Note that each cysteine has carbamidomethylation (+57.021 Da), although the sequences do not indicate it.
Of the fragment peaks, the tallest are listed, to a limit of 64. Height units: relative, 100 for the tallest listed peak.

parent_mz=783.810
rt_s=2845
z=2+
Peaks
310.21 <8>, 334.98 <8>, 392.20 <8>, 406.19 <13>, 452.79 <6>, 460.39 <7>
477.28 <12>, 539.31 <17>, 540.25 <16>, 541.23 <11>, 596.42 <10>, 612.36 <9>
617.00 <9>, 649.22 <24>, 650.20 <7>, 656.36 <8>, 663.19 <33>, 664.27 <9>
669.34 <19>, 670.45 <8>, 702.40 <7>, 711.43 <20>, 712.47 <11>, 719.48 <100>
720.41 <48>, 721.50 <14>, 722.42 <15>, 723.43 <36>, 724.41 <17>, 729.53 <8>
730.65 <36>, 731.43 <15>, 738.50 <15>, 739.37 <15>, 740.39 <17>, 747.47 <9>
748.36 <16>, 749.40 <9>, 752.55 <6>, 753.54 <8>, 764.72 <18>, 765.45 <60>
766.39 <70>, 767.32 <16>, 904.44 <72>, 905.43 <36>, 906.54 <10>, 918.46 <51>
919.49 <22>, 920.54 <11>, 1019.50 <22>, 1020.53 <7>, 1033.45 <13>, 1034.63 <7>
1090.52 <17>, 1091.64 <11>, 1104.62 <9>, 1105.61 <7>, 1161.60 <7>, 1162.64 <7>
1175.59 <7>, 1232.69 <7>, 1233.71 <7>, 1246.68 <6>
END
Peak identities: none
Call: no reliable match
Neutral mass: 1565.605 Da

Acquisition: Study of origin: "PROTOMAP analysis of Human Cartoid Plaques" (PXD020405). Species: Homo sapiens. Conditions of this sample: material: carotid atherosclerotic plaque tissue; clinical group: carotid atherosclerosis; method: SDS-PAGE in-gel tryptic digest, label-free LC-MS/MS; fraction: gel band 8. Peptides were produced with trypsin as the protease. Fragmented by CID. Fragment tolerance: 0.5 m/z.